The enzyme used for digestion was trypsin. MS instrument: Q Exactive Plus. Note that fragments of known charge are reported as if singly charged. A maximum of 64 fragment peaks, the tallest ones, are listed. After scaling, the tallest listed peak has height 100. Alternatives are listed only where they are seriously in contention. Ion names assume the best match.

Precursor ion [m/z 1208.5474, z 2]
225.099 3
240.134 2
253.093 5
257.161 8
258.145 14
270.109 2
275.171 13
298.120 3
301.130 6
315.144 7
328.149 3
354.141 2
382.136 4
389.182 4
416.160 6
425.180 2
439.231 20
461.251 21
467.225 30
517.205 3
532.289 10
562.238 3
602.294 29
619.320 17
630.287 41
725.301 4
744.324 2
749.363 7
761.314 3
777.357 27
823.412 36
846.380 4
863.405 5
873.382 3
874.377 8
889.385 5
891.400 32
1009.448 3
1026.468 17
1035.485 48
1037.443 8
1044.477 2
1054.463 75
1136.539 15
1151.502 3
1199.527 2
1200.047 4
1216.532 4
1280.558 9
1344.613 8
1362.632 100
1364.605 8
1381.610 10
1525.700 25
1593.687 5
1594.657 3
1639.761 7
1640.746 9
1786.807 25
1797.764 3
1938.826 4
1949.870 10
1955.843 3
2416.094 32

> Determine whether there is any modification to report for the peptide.
No, nothing to report.

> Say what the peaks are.
y2 at 275.171, y3 at 461.251, y4 at 532.289, y5 at 619.320, y7 at 823.412, y9 at 1035.485, y10 at 1136.539, y12 at 1362.632, y13 at 1525.700, y15 at 1786.807, y16 at 1949.870, b4 at 467.225, b5 at 630.287, b6 at 777.357, b7 at 891.400, b8 at 1054.463, b10 at 1280.558, b11 at 1381.610, b13 at 1593.687, b15 at 1797.764, b17 at 1955.843, y2-H2O at 257.161, y2-NH3 at 258.145, y5-NH3 at 602.294, y6-NH3 at 749.363, y12-H2O at 1344.613, b7-H2O at 873.382, b7-NH3 at 874.377, b8-NH3 at 1037.443, b17-NH3 at 1938.826, a4 at 439.231, a7 at 863.405, a8 at 1026.468, prec at 2416.094, int. DH-CO at 225.099, int. DH at 253.093, int. PDG at 270.109, int. HY at 301.130, int. WQ at 315.144, int. PET at 328.149, int. TDH at 354.141, int. YFN at 425.180, int. TDHY at 517.205, int. HYFN at 562.238

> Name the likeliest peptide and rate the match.
LTDHYFNYPETPDGFSAWQK [99%]

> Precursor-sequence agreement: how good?
Calculated m/z: 1208.5477; error: -0.2 ppm.

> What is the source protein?
Putative digeranylgeranylglycerophospholipid reductase (NVIE_012510, A0A060HFV5), residues 451 to 470.

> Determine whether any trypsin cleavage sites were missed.
Count: 0.